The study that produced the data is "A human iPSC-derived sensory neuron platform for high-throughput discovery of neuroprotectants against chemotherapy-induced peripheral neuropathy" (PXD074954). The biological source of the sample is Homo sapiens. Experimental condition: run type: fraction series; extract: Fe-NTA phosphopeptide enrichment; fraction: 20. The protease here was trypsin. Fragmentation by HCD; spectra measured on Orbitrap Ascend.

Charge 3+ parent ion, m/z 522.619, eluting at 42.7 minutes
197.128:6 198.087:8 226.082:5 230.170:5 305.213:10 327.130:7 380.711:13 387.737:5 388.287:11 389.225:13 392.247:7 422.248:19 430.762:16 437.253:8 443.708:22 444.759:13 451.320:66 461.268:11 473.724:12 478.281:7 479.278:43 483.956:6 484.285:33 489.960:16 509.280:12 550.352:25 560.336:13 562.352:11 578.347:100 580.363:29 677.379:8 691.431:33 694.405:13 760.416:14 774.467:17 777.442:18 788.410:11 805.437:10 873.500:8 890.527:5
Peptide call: [TMTpro]-SSVLT[Phospho]NEK[TMTpro]
Match confidence: 99%
Could also be: none close
Modifications: a TMTpro tag on the N-terminus, phosphorylation on T5 and a TMTpro tag on K8
Formula: C52[13C]14H115N12[15N]4O24P
Theoretical neutral mass: 1564.8359 Da
Matched intensity: 64%
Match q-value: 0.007
Source protein: Sorbin and SH3 domain-containing protein 1 (SORBS1, Q9BX66)
Measured neutral mass: 1564.835 Da
Peaks accounted for: intact tag 305.213; y4-H3PO4^2 389.225; b1 392.247; y1 451.320; b2-H2O 461.268; b2 479.278; prec-H3PO4^3 489.960; a3 550.352; b3-H2O 560.336; y2-H2O 562.352; b3 578.347; y2 580.363; y3-NH3 677.379; b4 691.431; y3 694.405; b5-H3PO4 774.467; y4-H3PO4 777.442; y5-H3PO4 890.527